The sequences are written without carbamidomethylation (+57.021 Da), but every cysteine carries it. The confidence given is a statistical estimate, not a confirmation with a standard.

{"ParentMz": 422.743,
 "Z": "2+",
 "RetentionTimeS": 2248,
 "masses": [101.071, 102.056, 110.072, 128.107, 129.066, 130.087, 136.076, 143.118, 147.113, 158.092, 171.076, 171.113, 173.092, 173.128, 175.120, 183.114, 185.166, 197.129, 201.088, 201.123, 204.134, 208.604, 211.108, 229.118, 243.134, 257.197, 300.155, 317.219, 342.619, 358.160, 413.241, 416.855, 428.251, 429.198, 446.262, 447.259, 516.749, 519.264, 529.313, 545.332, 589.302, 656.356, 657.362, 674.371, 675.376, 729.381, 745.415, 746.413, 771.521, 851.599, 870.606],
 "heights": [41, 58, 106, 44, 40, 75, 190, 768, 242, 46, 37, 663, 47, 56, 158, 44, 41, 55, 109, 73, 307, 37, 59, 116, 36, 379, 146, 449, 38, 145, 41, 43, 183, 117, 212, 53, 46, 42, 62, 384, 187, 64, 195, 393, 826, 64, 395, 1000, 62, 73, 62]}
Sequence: VAEVELGK
Chance of being right: 99%
Close rivals: none close
Modified residues: none
Molecular formula: C37H65N9O13
Theoretical neutral mass: 843.4702 Da
Cleavages seen: 7 of 7
Interpreted peaks: {"102.056": "E immonium", "130.087": "y1-NH3+", "143.118": "a2+", "147.113": "y1+", "171.113": "b2+", "173.092": "int(AE-CO)", "201.088": "int(AE)", "201.123": "int(EV-CO)", "204.134": "y2+", "211.108": "int(EV-H2O)", "229.118": "int(EV)", "243.134": "int(EL)", "300.155": "b3+", "317.219": "y3+", "358.160": "int(EVE)", "428.251": "y4-H2O+", "429.198": "int(AEVE)", "446.262": "y4+", "545.332": "y5+", "656.356": "y6-H2O+", "674.371": "y6+", "745.415": "y7+"}

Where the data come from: Sample source (organism): Drosophila melanogaster. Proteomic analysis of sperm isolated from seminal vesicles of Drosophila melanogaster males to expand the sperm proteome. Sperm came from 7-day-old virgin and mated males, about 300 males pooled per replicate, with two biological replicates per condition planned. The sample was digested using trypsin. The measurements were made on Q Exactive.